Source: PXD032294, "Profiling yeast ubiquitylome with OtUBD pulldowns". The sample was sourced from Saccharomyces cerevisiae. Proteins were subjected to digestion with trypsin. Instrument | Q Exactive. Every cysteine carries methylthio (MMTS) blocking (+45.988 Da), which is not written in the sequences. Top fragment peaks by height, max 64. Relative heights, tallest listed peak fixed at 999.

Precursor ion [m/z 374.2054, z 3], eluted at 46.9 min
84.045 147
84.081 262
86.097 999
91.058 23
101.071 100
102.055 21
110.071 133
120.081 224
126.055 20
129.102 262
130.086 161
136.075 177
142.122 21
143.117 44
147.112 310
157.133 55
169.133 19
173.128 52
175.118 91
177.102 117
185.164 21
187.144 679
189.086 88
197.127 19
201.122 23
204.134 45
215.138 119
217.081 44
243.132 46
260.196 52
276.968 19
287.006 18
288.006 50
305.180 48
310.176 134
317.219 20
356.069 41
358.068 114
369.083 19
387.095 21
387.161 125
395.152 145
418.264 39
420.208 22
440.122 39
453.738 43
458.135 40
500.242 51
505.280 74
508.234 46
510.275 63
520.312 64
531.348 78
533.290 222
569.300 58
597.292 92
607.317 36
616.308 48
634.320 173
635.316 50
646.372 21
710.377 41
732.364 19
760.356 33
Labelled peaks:
147.112 y1 +K
310.176 y2 +Y
520.312 y4 +PI
453.738 y7^2 +DRD
510.275 y8^2 +I
215.138 b2 +TI
129.102 y1-18
130.086 y1-17
197.127 b2-18
187.144 a2
387.161 internal DRD
500.242 internal IDRD
84.081 immonium K-17
86.097 immonium L/I
136.075 immonium Y
Best candidate: TIDRDPIYK
Confidence: confident, 98%
Chemical formula: C50H81N13O16
Precursor error: +1.7 ppm
Explained intensity: 54%
Bond coverage: 5 of 8
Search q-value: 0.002
Source protein: Aminodeoxychorismate synthase (ABZ1, P37254)
Location: 256-264
Order taken from the database: D3-D5, P6-I7